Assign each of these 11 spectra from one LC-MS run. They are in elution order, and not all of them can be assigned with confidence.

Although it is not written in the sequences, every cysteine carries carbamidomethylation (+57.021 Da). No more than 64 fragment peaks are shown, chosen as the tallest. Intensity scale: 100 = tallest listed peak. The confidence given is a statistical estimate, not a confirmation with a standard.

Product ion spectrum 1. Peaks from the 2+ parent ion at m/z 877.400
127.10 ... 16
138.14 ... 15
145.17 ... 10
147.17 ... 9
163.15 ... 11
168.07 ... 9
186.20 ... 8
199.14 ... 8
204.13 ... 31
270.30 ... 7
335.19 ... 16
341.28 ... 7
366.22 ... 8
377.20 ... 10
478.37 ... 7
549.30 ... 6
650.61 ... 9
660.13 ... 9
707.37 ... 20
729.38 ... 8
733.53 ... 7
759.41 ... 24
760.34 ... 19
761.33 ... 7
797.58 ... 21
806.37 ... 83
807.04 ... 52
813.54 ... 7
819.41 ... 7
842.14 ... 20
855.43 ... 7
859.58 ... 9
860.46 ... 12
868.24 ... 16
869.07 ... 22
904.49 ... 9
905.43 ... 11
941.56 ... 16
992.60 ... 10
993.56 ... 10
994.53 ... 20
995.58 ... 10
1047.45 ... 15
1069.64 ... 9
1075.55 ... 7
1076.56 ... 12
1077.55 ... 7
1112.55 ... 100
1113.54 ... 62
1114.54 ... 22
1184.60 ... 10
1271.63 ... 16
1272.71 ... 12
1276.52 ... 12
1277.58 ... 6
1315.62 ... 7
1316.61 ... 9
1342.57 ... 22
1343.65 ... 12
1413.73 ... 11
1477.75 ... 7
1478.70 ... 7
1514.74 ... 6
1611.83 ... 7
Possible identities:
- AAPTAASDQPDSAATTEK, carrying a sodium ion in place of a proton (+21.982 Da) at an undetermined site: probable, 90%
Observed mass: 1752.785 Da
Identified fragments: y1 (147.17), b4 (341.28), y3 (377.20), y4 (478.37), y5 (549.30), y7 (707.37), y16-H2O²⁺ (797.58), y16²⁺ (806.37), b9 (813.54), y17²⁺ (842.14), p-H2O²⁺ (868.24), y9 (941.56), b11 (1047.45), y10 (1069.64), y11 (1184.60), y12 (1271.63), y12 isotope (1272.71), b14 (1276.52), b14 isotope (1277.58), y13 (1342.57), y13 isotope (1343.65), y14 (1413.73), y15 (1514.74), y16 (1611.83)

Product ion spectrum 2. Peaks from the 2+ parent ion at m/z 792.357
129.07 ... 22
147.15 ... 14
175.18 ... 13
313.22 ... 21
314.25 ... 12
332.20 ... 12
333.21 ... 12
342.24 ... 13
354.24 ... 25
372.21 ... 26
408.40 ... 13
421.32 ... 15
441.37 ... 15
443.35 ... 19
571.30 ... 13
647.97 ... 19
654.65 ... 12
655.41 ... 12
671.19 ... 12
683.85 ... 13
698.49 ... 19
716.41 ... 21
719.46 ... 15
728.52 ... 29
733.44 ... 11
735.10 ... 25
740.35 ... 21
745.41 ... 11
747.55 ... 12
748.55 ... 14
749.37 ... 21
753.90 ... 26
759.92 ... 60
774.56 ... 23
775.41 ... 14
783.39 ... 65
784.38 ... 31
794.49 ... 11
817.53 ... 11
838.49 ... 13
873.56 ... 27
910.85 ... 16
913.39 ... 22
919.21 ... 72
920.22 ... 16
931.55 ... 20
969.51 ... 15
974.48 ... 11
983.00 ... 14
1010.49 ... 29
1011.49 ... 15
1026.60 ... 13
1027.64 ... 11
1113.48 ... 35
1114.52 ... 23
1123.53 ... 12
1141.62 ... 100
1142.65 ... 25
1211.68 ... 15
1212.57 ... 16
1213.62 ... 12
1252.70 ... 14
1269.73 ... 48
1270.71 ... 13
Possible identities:
- DSSGNLHGYVAEGGAK, carrying a sodium ion in place of a proton (+21.982 Da) at an undetermined site: probable, 90%
Observed mass: 1582.699 Da
Identified fragments: y1 (147.15), a2 (175.18), y4 (332.20), b5-H2O (443.35), y13²⁺ (647.97), y15²⁺ (735.10), p-H2O²⁺ (783.39), y9 (873.56), b9-H2O (913.39), b9 (931.55), y10 (1010.49), y10 isotope (1011.49), y11 (1123.53), b12 (1252.70)

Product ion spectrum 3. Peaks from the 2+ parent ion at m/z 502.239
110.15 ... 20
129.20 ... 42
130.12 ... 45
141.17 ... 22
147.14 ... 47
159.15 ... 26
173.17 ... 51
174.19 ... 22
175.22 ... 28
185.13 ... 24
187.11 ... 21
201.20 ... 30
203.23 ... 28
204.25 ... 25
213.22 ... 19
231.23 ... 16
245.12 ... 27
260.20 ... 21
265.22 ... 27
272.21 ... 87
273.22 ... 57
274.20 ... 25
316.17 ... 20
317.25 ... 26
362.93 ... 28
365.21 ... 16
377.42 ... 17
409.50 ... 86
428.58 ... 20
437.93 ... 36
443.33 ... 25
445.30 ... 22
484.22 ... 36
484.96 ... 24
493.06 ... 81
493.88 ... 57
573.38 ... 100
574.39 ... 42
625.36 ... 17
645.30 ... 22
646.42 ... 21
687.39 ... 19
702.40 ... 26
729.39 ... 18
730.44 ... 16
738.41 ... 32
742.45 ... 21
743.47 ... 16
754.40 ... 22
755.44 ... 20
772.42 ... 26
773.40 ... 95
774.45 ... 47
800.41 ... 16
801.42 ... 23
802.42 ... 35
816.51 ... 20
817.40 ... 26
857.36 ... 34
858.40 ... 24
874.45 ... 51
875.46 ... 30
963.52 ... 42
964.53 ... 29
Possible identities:
- ETAEAYLGK with a sodium ion in place of a proton (+21.982 Da) (unlocalised): probable, 90%
Observed mass: 1002.463 Da
Identified fragments: y1-H2O (129.20), y1 (147.14), y2-NH3 (187.11), a2 (203.23), b2-H2O (213.22), b2 (231.23), y3 (317.25), y8²⁺ (437.93), p-H2O²⁺ (493.06), b6 (687.39), y6 (702.40), y7 (773.40), y7 isotope (774.45), b7 (800.41), b8 (857.36), b8 isotope (858.40), y8 (874.45), y8 isotope (875.46)

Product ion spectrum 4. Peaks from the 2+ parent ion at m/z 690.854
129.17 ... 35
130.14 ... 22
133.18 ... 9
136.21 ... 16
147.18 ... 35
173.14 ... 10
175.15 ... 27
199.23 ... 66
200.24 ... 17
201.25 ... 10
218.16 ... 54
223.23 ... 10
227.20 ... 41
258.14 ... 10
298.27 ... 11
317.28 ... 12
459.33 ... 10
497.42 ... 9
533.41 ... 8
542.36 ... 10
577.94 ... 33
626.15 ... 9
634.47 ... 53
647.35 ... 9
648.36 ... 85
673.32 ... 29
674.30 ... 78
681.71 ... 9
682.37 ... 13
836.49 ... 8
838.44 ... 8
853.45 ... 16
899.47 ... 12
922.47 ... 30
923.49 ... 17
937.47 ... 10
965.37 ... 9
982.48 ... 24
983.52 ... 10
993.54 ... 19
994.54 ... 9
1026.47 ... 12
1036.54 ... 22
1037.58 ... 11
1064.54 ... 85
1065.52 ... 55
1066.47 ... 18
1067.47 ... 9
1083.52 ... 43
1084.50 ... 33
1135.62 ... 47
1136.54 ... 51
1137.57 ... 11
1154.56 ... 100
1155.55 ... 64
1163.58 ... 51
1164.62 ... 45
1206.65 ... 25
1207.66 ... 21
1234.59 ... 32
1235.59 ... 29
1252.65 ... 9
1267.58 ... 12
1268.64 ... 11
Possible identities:
- LLATEQEDAAVAK, carrying a sodium ion in place of a proton (+21.982 Da) at an undetermined site: probable, 90%
Observed mass: 1379.693 Da
Identified fragments: y1-H2O (129.17), y1 (147.18), a2 (199.23), y2 (218.16), b2 (227.20), b3 (298.27), y3 (317.28), y5 (459.33), y10²⁺ (542.36), y11²⁺ (577.94), y12²⁺ (634.47), p-H2O²⁺ (681.71), y8 (853.45), b8 (922.47), b8 isotope (923.49), y9 (982.48), y9 isotope (983.52), b9 (993.54), b9 isotope (994.54), a10 (1036.54), b10 (1064.54), b10 isotope (1065.52), y10 (1083.52), y10 isotope (1084.50), y11 (1154.56), y11 isotope (1155.55), b11 (1163.58), b11 isotope (1164.62), a12 (1206.65), b12 (1234.59), b12 isotope (1235.59), y12 (1267.58), y12 isotope (1268.64)

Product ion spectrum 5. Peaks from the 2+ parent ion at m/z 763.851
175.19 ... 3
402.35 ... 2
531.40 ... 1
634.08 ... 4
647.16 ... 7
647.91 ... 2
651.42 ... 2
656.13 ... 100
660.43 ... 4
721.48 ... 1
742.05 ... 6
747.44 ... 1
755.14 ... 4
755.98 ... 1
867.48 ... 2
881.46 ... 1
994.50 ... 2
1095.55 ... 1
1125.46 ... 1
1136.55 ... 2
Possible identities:
- TDPTTLTDEEINR, carrying a sodium ion in place of a proton (+21.982 Da) at an undetermined site: possible, 40%
- none of these: possible, 60%
Observed mass: 1525.687 Da
Identified fragments: y1 (175.19), y3 (402.35), y4 (531.40), b6 (651.42), y5 (660.43), p-H2O²⁺ (755.14), b8 (867.48), b10 (1125.46)

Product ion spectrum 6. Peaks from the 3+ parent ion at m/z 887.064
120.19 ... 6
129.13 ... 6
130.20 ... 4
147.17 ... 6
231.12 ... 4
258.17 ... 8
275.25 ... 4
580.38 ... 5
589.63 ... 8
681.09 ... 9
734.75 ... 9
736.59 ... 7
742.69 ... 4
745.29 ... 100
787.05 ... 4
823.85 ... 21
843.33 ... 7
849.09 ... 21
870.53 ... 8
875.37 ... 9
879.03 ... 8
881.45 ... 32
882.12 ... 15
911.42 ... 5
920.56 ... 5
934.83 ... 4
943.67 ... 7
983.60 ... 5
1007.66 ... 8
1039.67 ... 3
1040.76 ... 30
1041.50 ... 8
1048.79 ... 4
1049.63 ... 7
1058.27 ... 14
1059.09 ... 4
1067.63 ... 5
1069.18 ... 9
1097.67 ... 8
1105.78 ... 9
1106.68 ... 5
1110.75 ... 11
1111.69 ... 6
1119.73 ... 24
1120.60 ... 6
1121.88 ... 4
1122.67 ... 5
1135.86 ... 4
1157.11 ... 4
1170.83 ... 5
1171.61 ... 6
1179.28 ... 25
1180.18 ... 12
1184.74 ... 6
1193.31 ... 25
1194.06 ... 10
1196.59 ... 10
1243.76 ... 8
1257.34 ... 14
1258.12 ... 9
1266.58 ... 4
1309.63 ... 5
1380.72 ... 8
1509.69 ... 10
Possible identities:
- DGEDQTQDTELVETRPAGDGTFQK plus a sodium ion in place of a proton (+21.982 Da), site not determined: probable, 90%
Observed mass: 2658.170 Da
Identified fragments: Imm-F (120.19), y1-H2O (129.13), y1 (147.17), y2-NH3 (258.17), y2 (275.25), y5 (580.38), y11²⁺ (589.63), y23³⁺ (849.09), b15²⁺ (870.53), y16²⁺ (875.37), p-H2O³⁺ (881.45), b8 (911.42), y9 (920.56), y17²⁺ (943.67), y18²⁺ (1007.66), b19²⁺ (1040.76), y19²⁺ (1058.27), b20²⁺ (1069.18), b21-H2O²⁺ (1110.75), b21²⁺ (1119.73), y20²⁺ (1121.88), y21²⁺ (1179.28), b22²⁺ (1193.31), b23²⁺ (1257.34)

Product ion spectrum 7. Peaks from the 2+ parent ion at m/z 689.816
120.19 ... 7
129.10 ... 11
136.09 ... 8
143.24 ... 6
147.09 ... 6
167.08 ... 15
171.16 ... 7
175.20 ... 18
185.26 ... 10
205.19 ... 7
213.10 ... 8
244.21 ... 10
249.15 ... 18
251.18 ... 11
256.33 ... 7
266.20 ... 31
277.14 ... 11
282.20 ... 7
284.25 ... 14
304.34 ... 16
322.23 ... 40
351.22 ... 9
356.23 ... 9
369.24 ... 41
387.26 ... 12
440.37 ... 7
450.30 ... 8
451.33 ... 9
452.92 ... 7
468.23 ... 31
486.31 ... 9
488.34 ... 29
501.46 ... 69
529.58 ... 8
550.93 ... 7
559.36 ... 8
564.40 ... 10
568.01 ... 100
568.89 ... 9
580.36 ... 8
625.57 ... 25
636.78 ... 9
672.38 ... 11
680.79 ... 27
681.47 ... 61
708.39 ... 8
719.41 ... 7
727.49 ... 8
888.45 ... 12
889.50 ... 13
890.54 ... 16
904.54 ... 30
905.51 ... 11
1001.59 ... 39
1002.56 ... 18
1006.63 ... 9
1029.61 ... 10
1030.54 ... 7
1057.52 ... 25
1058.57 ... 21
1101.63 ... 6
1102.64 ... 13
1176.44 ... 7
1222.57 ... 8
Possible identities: not identified
Observed mass: 1377.617 Da

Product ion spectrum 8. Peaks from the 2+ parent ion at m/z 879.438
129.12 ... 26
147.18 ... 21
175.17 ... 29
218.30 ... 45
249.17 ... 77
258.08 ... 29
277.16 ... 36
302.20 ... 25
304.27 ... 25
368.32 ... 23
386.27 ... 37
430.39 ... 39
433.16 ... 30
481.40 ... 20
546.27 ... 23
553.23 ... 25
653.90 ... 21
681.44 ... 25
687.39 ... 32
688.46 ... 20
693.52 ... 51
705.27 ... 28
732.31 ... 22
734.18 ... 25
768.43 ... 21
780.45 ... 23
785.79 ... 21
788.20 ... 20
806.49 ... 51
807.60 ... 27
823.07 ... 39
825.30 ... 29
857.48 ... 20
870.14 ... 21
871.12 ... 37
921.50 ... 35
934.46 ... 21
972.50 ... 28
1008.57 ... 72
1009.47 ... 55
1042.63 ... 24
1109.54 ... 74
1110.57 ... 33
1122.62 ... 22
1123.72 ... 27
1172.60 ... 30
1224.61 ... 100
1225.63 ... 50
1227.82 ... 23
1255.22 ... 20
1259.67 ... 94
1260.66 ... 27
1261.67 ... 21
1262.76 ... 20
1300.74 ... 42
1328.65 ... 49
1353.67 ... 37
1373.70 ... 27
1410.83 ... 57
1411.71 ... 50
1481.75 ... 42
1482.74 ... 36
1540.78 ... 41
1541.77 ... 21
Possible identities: no peptide assigned
Observed mass: 1756.861 Da

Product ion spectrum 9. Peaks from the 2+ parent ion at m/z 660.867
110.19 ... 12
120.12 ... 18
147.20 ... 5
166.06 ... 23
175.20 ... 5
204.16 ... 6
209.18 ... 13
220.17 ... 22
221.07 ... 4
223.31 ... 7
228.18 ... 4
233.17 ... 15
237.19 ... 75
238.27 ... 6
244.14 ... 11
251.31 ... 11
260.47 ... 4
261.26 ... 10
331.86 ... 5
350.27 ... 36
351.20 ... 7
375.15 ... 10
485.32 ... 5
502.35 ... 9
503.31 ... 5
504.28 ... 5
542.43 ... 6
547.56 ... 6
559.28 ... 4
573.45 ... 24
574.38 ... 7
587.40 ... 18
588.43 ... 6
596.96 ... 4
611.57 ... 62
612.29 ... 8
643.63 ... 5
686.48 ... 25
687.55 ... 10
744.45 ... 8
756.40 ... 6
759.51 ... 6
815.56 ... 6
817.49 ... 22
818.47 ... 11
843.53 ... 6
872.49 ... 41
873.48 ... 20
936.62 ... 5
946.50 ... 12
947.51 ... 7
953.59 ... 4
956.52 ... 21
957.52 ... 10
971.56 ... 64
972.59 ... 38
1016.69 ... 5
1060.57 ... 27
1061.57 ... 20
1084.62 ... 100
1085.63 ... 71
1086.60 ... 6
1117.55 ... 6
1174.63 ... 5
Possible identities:
- VHLVGIDIFTGK + a sodium ion in place of a proton (+21.982 Da) (site open): probable, 90%
Observed mass: 1319.719 Da
Identified fragments: Imm-H (110.19), Imm-F (120.12), y1 (147.20), y2 (204.16), a2 (209.18), b2-NH3 (220.17), b2 (237.19), b3 (350.27), b3 isotope (351.20), y11²⁺ (611.57), b7 (756.40), y7 (815.56), y8 (872.49), y8 isotope (873.48), y9-H2O (953.59), y9 (971.56), y9 isotope (972.59), b9 (1016.69), y10 (1084.62), y10 isotope (1085.63), b10 (1117.55), b11 (1174.63)

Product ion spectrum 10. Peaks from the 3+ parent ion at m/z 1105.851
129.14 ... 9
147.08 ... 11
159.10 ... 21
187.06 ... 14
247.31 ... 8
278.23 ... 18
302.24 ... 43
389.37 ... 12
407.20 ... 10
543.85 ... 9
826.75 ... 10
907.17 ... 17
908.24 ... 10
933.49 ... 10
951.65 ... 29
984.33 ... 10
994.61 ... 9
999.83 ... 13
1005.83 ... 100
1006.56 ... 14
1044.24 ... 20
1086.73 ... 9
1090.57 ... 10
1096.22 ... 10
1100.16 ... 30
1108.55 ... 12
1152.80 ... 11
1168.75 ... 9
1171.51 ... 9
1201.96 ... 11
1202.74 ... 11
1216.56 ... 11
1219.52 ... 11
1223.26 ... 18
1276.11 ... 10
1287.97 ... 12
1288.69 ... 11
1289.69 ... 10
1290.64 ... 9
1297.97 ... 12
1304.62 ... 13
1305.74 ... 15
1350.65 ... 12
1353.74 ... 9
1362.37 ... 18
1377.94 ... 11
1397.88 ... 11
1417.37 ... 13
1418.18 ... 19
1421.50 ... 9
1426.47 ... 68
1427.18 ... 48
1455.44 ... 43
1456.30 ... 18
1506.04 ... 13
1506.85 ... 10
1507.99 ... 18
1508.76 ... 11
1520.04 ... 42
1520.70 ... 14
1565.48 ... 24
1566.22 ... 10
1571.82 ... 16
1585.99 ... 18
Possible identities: none found
Observed mass: 3314.531 Da

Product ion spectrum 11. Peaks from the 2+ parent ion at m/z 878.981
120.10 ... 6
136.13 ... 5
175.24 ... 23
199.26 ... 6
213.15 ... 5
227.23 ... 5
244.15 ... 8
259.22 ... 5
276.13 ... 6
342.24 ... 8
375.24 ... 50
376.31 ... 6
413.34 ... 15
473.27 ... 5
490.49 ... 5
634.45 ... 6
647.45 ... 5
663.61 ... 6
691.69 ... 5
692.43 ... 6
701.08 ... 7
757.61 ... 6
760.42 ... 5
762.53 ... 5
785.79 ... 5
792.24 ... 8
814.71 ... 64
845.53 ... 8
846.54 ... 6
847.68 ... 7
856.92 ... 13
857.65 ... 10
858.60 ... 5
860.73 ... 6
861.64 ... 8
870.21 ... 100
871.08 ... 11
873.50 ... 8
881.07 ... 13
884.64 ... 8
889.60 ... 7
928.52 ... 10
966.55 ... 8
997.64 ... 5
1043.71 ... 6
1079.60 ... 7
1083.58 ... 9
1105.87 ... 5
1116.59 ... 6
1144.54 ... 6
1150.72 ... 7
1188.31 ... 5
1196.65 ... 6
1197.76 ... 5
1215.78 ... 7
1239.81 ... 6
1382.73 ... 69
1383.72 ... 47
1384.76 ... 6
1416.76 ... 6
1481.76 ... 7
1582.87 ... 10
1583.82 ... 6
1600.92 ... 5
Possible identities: none found
Observed mass: 1755.947 Da

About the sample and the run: Species: Homo sapiens. The digestion used trypsin. Instrument: Orbitrap Fusion (fragmentation by HCD). Fragment tolerance: 0.5 m/z.